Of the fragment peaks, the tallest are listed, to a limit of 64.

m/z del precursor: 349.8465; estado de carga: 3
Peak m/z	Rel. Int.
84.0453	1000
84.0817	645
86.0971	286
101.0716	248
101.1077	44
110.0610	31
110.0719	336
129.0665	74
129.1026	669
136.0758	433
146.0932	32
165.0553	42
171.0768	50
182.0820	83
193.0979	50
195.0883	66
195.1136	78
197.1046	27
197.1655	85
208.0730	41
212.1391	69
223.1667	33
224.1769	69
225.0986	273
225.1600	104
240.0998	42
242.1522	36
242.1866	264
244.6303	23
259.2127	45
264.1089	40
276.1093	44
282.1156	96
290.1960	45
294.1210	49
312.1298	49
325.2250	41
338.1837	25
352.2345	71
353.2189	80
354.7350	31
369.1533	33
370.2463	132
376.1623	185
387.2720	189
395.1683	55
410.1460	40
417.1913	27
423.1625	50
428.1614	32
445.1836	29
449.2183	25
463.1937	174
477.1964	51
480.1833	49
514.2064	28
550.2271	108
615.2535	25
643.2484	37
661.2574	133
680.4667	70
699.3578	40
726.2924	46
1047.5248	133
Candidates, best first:
#1 KLQQSSHGY | very strong
Mass error: +3.0 ppm
Explained intensity: 62%
Cleavages seen: 6 of 8
From protein: Integral membrane protein GPR180 (GPR180, Q86V85)
Location: 81-89
Protein's organism: Homo sapiens
Order not shown by the fragments: K1-L2, H7-G8
Interpreted peaks: y1 at 182.0820 | y3 at 376.1623 | y4 at 463.1937 | y5 at 550.2271 | b2 at 242.1866 | b3 at 370.2463 | y4-H2O at 445.1836 | y6-NH3 at 661.2574 | b2-H2O at 224.1769 | b2-NH3 at 225.1600 | b3-H2O at 352.2345 | b3-NH3 at 353.2189 | a1 at 101.1077 | precursor at 1047.5248 | internal-SSH-H2O at 294.1210 | internal-SSH at 312.1298 | internal-SSHG at 369.1533 | immonium Q-NH3 at 84.0453 | immonium K-NH3 at 84.0817 | immonium L/I at 86.0971 | immonium Q at 101.0716 | immonium H at 110.0719 | immonium Y at 136.0758

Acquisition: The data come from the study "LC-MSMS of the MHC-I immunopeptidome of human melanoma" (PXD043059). This one is from Homo sapiens. Recorded for this sample: extract: MHC class I immunoprecipitated peptides. Protease treatment was omitted before the peptides were measured. Note that the instrument was orbitrap.